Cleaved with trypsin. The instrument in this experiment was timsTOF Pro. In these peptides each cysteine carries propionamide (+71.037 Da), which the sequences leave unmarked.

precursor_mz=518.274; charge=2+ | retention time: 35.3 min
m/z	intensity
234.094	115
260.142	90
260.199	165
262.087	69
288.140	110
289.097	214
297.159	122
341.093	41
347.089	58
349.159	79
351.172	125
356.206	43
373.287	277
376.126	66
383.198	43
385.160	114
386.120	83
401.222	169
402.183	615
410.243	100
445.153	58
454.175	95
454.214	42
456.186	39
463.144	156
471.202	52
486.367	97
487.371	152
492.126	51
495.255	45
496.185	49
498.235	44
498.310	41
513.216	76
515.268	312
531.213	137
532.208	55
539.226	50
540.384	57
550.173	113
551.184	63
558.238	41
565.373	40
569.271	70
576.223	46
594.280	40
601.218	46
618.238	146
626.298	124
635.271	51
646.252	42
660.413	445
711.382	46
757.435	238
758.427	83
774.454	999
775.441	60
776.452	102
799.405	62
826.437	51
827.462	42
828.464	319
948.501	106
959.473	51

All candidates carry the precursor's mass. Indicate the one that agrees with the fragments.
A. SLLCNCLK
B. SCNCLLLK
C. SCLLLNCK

B - SCNCLLLK. Matches (b and y ions) = 2 for A, 9 for B and 3 for C.

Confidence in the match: 0.99
Fragment matches:
| m/z | ion |
|---|---|
| 234.094 | a2 |
| 260.199 | y2 |
| 262.087 | b2 |
| 373.287 | y3 |
| 376.126 | b3 |
| 401.222 | int. CLL |
| 402.183 | int. NCL |
| 463.144 | int. CNC |
| 486.367 | y4 |
| 515.268 | int. NCLL |
| 550.173 | b4 |
| 660.413 | y5 |
| 757.435 | y6-NH3 |
| 774.454 | y6 |
| 948.501 | y7 |